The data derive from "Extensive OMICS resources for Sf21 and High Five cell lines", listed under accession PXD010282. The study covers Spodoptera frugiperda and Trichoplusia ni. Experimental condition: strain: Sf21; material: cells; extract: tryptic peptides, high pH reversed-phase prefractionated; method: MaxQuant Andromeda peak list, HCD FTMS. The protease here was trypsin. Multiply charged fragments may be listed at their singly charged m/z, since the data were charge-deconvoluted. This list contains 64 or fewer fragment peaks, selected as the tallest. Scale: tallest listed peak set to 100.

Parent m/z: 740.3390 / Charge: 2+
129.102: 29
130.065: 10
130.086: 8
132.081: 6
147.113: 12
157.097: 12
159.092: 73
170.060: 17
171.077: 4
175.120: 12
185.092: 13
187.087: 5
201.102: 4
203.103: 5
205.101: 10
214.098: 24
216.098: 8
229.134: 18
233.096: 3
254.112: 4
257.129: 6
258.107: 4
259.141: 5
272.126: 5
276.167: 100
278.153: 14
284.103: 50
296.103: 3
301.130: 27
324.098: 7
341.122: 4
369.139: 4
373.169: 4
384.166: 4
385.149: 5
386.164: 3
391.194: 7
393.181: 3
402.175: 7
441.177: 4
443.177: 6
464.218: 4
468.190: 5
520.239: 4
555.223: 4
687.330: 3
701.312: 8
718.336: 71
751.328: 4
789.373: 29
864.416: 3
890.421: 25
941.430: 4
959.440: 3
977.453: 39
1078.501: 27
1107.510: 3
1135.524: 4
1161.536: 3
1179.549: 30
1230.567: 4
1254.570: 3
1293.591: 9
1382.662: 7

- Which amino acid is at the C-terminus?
  The residue is arginine (R).

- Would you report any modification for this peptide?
  No.

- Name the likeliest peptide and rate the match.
  WNTTSTAPTEDTR (very strong, 99%)

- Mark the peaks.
  y(1) = 175.12, y(2) = 276.17, y(3) = 391.19, y(4) = 520.24, y(6) = 718.34, y(7) = 789.37, y(8) = 890.42, y(9) = 977.45, y(10) = 1078.50, y(11) = 1179.55, y(12) = 1293.59, b(2) = 301.13, b(3) = 402.18, y(2)-NH3 = 259.14, y(6)-NH3 = 701.31, y(9)-H2O = 959.44, y(11)-H2O = 1161.54, b(2)-NH3 = 284.10, b(3)-H2O = 384.17, b(3)-NH3 = 385.15, int. TT-H2O = 185.09, int. TT = 203.10, int. NT = 216.10, int. PTED = 443.18, immonium W = 159.09

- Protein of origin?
  G-protein coupled receptor Mth2 isoform X1 (LOC118269177, A0A9R0EKE3, Spodoptera frugiperda), residues 533 to 545; number of other genes with the same peptide: 2.

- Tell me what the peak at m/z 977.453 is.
  It is y(9) at m/z 977.453: the last 9 residues (STAPTEDTR), charge 1+.

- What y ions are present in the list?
  y1, y2, y3, y4, y6, y7, y8, y9, y10, y11 and y12.

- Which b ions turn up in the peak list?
  b2 and b3.